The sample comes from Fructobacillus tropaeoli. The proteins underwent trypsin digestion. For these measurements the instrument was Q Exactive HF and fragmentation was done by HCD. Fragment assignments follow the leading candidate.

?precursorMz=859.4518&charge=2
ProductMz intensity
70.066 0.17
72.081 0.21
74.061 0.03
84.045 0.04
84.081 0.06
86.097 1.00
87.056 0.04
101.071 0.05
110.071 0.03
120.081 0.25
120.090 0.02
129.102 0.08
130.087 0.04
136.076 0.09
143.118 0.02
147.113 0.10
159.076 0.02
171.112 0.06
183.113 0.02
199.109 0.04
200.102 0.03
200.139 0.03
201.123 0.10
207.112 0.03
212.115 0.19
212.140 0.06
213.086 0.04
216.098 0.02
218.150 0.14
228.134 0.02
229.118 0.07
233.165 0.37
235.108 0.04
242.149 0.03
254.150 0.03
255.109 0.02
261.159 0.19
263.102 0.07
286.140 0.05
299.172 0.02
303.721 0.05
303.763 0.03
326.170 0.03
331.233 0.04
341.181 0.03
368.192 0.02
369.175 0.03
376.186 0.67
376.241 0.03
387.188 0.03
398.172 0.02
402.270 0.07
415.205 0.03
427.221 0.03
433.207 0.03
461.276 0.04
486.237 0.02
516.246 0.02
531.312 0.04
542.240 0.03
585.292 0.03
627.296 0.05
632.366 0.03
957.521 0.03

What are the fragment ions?
- immonium P, 70.066
- immonium T, 74.061
- immonium E-H2O, 84.045
- immonium K-NH3, 84.081
- immonium L/I, 86.097
- immonium N, 87.056
- immonium F, 120.081
- y1-H2O, 129.102
- y1-NH3, 130.087
- internal LG-CO, 143.118
- y1, 147.113
- internal GT, 159.076
- internal LG, 171.112
- y2-H2O, 200.139
- y2-NH3, 201.123
- internal PD, 213.086
- internal TN, 216.098
- y2, 218.150
- internal DL, 229.118
- a2, 233.165
- internal FD-CO, 235.108
- b2, 261.159
- internal FD, 263.102
- internal DLG, 286.140
- internal PDL, 326.170
- y3, 331.233
- b3, 376.186
- internal DLGT, 387.188
- y4, 402.270
- internal PDLT, 427.221
- internal FDLG, 433.207
- y5, 531.312
- internal PDLTEA, 627.296
- y6, 632.366
- y9, 957.521

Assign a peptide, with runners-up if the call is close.
LFDLGTNPDLTEAIAK
P(correct): 99%